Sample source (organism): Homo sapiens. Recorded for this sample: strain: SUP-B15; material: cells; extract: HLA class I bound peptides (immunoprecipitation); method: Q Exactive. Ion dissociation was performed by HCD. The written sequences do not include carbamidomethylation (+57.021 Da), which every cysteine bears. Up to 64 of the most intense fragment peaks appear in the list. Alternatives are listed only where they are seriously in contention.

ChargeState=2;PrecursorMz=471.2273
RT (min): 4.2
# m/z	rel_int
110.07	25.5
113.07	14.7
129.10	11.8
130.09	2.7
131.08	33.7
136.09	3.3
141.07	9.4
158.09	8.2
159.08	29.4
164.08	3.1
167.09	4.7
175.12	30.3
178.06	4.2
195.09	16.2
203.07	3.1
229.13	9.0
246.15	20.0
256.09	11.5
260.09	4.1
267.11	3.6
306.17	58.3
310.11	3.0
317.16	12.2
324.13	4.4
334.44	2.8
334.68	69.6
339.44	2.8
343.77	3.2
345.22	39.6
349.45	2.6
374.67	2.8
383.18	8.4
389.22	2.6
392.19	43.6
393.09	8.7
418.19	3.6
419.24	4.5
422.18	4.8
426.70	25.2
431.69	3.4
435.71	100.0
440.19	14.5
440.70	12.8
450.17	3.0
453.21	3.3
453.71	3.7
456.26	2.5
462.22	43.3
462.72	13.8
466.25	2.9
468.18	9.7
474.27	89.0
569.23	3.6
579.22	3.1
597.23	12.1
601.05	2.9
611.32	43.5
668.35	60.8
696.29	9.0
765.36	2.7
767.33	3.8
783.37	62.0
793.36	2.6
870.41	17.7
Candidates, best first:
1. ASN(deam)GHEVAR (99%)
Theoretical neutral mass: 940.4363 Da
Mass error: +4.0 ppm
Intensity explained: 88%
Cleavages seen: 8 of 8
Source protein: Lymphoid enhancer-binding factor 1 (LEF1, Q9UJU2)
Position in protein: 66-74
Residues the ladder does not order: none
Fragment ions: 435.71 y8(2+) | 474.27 y4 | 334.68 y6(2+) | 783.37 y7 | 668.35 y6 | 306.17 y5(2+) | 392.19 y7(2+) | 611.32 y5 | 462.22 precursor-18(2+) | 345.22 y3 | 131.08 a2 | 175.12 y1 | 159.08 b2 | 110.07 H immonium | 426.70 y8-18(2+) | 246.15 y2 | 870.41 y8 | 195.09 int GH | 440.19 a5 | 462.72 precursor-17(2+) | 597.23 b6 | 256.09 b3-18 | 468.18 b5 | 141.07 b2-18 | 229.13 y2-17 | 696.29 b7 | 383.18 y7-18(2+) | 158.09 y1-17 | 167.09 int GH-28 | 324.13 int GHE | 260.09 int SN(deam)G | 767.33 b8 | 569.23 a6 | 267.11 int HE | 579.22 b6-18 | 203.07 int SN(deam) | 310.11 int N(deam)GH | 765.36 y7-18 | 456.26 y4-18